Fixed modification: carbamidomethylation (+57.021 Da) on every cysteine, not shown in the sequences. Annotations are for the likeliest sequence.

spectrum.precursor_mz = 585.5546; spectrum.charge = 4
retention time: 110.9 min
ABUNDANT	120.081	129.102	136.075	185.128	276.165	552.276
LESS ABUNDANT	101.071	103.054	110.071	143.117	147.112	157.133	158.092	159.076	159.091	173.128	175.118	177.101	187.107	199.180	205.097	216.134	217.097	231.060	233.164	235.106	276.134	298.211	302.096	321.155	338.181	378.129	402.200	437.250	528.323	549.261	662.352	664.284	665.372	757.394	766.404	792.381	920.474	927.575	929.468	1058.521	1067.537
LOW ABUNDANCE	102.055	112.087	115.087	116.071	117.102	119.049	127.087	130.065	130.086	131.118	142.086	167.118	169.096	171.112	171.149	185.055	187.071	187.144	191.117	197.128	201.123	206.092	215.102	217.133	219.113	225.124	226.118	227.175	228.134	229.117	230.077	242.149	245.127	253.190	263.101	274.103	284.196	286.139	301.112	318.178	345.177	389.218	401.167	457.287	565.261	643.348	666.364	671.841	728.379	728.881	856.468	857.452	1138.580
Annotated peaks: 101.07 Q immonium, 102.06 E immonium, 112.09 R-NH3 immonium, 120.08 F immonium, 136.08 Y immonium, 158.09 y1-NH3, 175.12 y1, 233.16 a2, 274.10 internal GTD, 321.16 y2-NH3, 338.18 y2, 345.18 internal SKE, 402.20 internal KGTD, 437.25 y3, 552.28 y4, 662.35 b6, 766.40 y6, 929.47 y7, 1058.52 y8
Peptide call: FIKGTDYQLSKEYTLDVYR
Match probability: 0.99
Modified residues: none
Formula: C108H163N25O33
Mass error: +2.0 ppm
Backbone bonds with an ion: 8 of 18
Species: Homo sapiens
Residues whose order the peaks leave open: F1-D6, Y7-K11, T14-L15

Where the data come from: The biological source of the sample is Homo sapiens. Recorded for this sample: strain: HUVEC (primary human umbilical vein endothelial cells); material: endothelial cells; extract: cytoplasmic protein fraction; treatment: untreated control; method: Q Exactive, data-dependent acquisition, label-free. Protease used: trypsin. The data were collected using HCD fragmentation.